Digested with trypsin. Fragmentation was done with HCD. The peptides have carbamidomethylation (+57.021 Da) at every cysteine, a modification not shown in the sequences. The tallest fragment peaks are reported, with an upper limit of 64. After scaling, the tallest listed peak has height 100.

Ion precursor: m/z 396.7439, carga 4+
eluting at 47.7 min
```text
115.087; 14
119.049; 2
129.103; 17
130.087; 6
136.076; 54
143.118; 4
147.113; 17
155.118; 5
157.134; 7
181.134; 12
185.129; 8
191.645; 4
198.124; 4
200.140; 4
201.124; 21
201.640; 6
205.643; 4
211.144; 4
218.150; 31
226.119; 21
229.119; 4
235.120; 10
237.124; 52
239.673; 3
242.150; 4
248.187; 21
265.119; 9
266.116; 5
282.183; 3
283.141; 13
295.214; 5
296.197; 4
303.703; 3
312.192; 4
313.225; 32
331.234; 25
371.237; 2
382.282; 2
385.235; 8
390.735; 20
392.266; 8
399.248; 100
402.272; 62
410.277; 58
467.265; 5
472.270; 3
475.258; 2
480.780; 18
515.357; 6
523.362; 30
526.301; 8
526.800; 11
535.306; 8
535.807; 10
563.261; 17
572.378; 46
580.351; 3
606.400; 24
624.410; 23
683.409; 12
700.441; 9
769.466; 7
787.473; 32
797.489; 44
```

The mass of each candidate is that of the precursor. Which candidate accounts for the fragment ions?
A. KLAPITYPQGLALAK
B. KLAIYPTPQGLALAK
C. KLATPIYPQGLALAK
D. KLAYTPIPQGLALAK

A. b and y ions that find a matching peak: 18 for A, 13 for B, 15 for C and 13 for D.

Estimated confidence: 99%
Fragment ions: {"y1-H2O": 129.103, "y1-NH3": 130.087, "immonium Y": 136.076, "y1": 147.113, "int LA-CO": 157.134, "int LA": 185.129, "int PQ-CO": 198.124, "y2-H2O": 200.140, "y2-NH3": 201.124, "y4^2+": 201.640, "b4^2+": 205.643, "int PI": 211.144, "y2": 218.150, "int PQ": 226.119, "int TY-CO": 237.124, "int GLA": 242.150, "int TY": 265.119, "int LAP": 282.183, "int PQG": 283.141, "b3-H2O": 295.214, "b3-NH3": 296.197, "b6-H2O^2+": 303.703, "int PIT": 312.192, "b3": 313.225, "y3": 331.234, "a4": 382.282, "b7-H2O^2+": 385.235, "y8-NH3^2+": 390.735, "b4-H2O": 392.266, "y8^2+": 399.248, "y4": 402.272, "b4": 410.277, "int PQGLA": 467.265, "y9-NH3^2+": 472.270, "int PITY": 475.258, "y9^2+": 480.780, "y5": 515.357, "b5": 523.362, "b10-H2O^2+": 526.301, "b10-H2O^2+ iso1": 526.800, "b10^2+": 535.306, "b10^2+ iso1": 535.807, "y6": 572.378, "int PQGLAL": 580.351, "b6-H2O": 606.400, "b6": 624.410, "y7-NH3": 683.409, "y7": 700.441, "b7-H2O": 769.466, "b7": 787.473, "y8": 797.489}